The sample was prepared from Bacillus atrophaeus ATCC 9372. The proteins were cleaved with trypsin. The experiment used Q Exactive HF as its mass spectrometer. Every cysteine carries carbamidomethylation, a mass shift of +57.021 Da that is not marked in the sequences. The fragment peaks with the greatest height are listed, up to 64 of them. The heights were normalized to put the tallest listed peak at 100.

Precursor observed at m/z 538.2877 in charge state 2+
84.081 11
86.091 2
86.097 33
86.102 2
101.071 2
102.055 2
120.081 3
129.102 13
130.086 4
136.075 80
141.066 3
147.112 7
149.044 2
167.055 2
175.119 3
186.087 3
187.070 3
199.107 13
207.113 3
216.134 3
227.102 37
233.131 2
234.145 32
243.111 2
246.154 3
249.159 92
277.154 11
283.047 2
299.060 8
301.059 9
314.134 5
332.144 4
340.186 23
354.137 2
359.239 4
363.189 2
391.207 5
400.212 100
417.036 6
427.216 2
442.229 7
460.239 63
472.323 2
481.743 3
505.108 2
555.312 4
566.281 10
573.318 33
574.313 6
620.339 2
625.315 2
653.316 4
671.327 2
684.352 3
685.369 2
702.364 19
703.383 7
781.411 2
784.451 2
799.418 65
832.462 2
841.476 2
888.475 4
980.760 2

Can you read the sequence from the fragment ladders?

With a charge of 2+, the precursor at m/z 538.2877 amounts to 1074.561 Da as a neutral molecule.

y series | from C-terminus | start H2O + H+ (19.018):
y1 147.112: +128.094 = K
y2 234.145: +87.033 = S
y3 363.189: +129.044 = E
y4 460.239: +97.050 = P
y5 573.318: +113.079 = L/I
y6 702.364: +129.046 = E
y7 799.418: +97.054 = P
What remains between the final y ion and the whole peptide (MH+)? 276.15 = a gap, perhaps L/I + Y

Result: [gap 276.15]PELPESK, incomplete where a mass is shown. I and L are not distinguished.

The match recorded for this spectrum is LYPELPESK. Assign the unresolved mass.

276.15: LY, 276.147 by calculation
Its calculated mass is 1074.560 Da, and the precursor gives 1074.561.

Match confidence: 99%
Peaks accounted for: 84.081 -> immonium K-NH3 | 86.097 -> immonium L/I | 102.055 -> immonium E | 129.102 -> y(1)-H2O | 130.086 -> y(1)-NH3 | 136.075 -> immonium Y | 147.112 -> y(1) | 199.107 -> PE-CO internal | 216.134 -> y(2)-H2O | 227.102 -> PE internal | 234.145 -> y(2) | 249.159 -> a(2) | 277.154 -> b(2) | 314.134 -> PES internal | 340.186 -> PEL internal | 363.189 -> y(3) | 391.207 -> y(7)-H2O^2 | 400.212 -> y(7)^2 | 427.216 -> LPES internal | 442.229 -> y(4)-H2O | 460.239 -> y(4) | 481.743 -> y(8)^2 | 555.312 -> y(5)-H2O | 566.281 -> PELPE internal | 573.318 -> y(5) | 653.316 -> PELPES internal | 684.352 -> y(6)-H2O | 702.364 -> y(6) | 781.411 -> y(7)-H2O | 799.418 -> y(7)